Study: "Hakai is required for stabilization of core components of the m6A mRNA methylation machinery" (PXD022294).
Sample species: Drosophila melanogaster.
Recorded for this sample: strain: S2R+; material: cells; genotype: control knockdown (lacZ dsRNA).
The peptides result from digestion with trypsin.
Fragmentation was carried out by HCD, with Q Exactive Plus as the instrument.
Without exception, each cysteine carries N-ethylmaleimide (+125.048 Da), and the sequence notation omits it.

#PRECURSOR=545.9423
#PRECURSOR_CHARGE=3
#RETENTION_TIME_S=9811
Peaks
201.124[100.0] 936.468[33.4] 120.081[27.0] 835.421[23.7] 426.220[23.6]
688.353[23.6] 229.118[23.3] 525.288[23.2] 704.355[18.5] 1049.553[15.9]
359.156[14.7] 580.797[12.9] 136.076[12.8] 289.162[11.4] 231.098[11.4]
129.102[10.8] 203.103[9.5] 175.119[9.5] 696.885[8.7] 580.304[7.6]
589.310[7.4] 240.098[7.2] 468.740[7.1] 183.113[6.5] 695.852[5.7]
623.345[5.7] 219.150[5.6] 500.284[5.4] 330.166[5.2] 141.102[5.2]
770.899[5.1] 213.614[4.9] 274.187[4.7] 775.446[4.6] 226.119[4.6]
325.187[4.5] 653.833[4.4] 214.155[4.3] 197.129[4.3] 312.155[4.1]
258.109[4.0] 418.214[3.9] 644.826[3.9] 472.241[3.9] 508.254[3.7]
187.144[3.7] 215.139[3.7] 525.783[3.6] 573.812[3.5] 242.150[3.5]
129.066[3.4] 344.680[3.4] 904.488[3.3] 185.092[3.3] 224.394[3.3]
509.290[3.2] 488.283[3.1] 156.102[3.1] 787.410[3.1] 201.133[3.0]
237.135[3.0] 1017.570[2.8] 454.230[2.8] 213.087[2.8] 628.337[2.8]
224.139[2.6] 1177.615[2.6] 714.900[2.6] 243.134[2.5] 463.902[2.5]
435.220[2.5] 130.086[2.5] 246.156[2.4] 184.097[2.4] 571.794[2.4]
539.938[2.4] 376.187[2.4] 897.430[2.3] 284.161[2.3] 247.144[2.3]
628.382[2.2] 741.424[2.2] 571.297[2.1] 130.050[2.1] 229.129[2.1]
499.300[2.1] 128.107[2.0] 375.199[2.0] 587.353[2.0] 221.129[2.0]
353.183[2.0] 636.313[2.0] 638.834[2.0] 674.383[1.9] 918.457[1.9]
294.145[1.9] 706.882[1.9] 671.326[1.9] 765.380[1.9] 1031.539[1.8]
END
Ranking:
#1 DLTEQLTFYVHNR (confident, 99%)
Modifications: none | Formula: C73H110N20O23 | Error: -0.1 ppm | Intensity explained: 72% | Cleavages seen: 11 of 12 | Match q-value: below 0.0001 | Neutral mass: 1634.805 Da
Identified fragments:
m/z 201.124: a2
m/z 936.468: y7
m/z 120.081: immonium F
m/z 835.421: y6
m/z 426.220: y3
m/z 688.353: y5
m/z 229.118: b2
m/z 525.288: y4
m/z 704.355: y11^2+
m/z 1049.553: y8
m/z 359.156: int(TEQ)
m/z 580.797: y9-NH3^2+
m/z 136.076: immonium Y
m/z 289.162: y2
m/z 231.098: int(TE)
m/z 203.103: int(TE-CO)
m/z 175.119: y1
m/z 580.304: y9-H2O^2+
m/z 589.310: y9^2+
m/z 240.098: int(EQ-H2O)
m/z 468.740: y7^2+
m/z 330.166: b3
m/z 213.614: y3^2+
m/z 653.833: y10^2+
m/z 214.155: int(QL-CO)
m/z 197.129: int(LT-H2O)
m/z 312.155: b3-H2O
m/z 258.109: int(EQ)
m/z 418.214: y6^2+
m/z 644.826: y10-H2O^2+
m/z 472.241: int(LTEQ)
m/z 187.144: int(LT-CO)
m/z 215.139: int(LT)
m/z 242.150: int(QL)
m/z 344.680: y5^2+
m/z 237.135: int(VH)
m/z 213.087: int(TE-H2O)
m/z 1177.615: y9
m/z 539.938: precursor-H2O^3+
m/z 918.457: y7-H2O
m/z 671.326: y5-NH3
m/z 1031.539: y8-H2O
Likely also present: GSVFVELEFKPEVR, charge 3, m/z 545.96; its peaks: y2 274.187, y4 500.284, y5 628.382, y6 775.446, y7 904.488, y8 1017.570